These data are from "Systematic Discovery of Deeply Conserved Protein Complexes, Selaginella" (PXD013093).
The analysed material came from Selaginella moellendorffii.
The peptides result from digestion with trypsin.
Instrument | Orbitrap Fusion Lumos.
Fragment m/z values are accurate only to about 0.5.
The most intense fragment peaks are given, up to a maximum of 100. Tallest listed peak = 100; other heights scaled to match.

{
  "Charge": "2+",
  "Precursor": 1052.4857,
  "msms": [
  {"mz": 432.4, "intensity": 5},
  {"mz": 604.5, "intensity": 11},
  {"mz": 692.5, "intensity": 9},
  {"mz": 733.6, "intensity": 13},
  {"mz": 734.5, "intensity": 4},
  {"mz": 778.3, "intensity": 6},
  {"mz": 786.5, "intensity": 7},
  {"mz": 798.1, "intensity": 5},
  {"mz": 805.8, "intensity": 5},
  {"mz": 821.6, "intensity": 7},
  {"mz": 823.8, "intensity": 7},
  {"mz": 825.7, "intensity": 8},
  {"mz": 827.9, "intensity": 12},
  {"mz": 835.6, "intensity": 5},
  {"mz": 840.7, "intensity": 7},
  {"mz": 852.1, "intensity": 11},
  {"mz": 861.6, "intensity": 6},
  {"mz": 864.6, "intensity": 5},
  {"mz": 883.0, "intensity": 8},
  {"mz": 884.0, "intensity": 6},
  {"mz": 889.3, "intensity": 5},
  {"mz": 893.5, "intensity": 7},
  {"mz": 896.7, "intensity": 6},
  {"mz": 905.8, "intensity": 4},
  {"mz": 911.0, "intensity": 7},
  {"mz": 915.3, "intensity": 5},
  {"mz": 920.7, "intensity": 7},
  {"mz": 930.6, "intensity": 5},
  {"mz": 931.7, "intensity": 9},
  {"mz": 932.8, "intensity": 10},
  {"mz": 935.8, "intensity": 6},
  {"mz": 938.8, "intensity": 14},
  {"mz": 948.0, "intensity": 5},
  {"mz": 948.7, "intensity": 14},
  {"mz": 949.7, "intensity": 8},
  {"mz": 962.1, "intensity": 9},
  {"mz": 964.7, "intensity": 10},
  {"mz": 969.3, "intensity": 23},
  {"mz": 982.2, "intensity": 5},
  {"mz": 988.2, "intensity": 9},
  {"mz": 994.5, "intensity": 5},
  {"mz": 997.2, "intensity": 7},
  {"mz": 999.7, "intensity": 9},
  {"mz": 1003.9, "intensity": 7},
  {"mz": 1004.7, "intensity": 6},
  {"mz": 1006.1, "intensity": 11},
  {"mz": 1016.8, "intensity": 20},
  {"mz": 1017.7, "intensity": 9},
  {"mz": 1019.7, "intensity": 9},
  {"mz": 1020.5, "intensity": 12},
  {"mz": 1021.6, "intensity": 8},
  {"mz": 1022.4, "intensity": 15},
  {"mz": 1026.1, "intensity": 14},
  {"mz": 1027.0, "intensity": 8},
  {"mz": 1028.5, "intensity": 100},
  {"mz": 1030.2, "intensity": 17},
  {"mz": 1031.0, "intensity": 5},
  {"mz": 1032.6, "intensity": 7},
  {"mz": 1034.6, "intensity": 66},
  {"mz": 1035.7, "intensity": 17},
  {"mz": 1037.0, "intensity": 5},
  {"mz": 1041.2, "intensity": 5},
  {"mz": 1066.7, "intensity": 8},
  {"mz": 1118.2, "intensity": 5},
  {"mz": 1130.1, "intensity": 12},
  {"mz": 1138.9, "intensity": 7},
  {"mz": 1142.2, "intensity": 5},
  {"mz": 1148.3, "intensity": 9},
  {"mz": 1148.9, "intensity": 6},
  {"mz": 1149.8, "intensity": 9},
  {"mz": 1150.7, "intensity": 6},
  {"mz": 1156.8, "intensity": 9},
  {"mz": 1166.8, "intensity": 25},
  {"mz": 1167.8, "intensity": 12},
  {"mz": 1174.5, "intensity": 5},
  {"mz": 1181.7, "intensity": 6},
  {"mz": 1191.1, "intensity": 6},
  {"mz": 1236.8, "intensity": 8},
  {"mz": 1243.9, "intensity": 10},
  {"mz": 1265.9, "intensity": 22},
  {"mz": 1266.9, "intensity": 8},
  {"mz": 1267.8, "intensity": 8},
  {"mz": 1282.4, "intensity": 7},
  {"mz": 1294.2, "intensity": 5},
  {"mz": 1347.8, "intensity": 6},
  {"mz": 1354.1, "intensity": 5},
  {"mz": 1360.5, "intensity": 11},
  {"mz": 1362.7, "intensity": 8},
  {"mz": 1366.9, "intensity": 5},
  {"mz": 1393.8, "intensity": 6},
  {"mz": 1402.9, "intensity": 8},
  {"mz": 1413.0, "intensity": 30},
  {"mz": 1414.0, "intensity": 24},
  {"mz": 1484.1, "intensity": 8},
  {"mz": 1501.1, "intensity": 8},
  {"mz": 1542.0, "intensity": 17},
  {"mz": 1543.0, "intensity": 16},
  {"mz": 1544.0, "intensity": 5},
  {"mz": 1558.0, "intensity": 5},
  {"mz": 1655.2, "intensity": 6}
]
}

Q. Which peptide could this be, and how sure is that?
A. SFGSALEFVW[Dioxidation]SQEGDSAVR - probable, 90%

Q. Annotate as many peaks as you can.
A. 1413.0 = y(12); 1166.8 = y(10); 1414.0 = y(12) 13C; 1265.9 = y(11); 1542.0 = y(13); 1543.0 = y(13) 13C; 938.8 = b(9); 948.7 = y(9); 733.6 = y(7); 1167.8 = y(10) 13C; 604.5 = y(6); 1243.9 = b(11); 1149.8 = y(10)-NH3; 1156.8 = b(10); 692.5 = b(7); 931.7 = y(9)-NH3; 1501.1 = b(13); 949.7 = y(9) 13C; 1266.9 = y(11) 13C; 920.7 = b(9)-H2O; 821.6 = b(8)-H2O; 1138.9 = b(10)-H2O; 861.6 = y(8); 1150.7 = y(10)-NH3 13C; 1148.9 = y(10)-H2O; 935.8 = y(17)++; 1558.0 = b(14); 734.5 = y(7) 13C